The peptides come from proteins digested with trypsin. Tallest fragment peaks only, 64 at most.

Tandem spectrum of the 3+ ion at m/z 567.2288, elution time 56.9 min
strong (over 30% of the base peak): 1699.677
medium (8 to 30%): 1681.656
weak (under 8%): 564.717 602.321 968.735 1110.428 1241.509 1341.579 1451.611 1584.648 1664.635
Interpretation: DDEVIDNMQQALDR + a calcium ion in place of two protons (+37.947 Da) (site open)
P(correct): 40%
Close rivals: none in contention
Interpreted peaks:
  602.321 y5
  564.717 y9++
  1241.509 y10 +I
  1584.648 y13 +DEV
  1110.428 y9-H2O
  1451.611 y12-H2O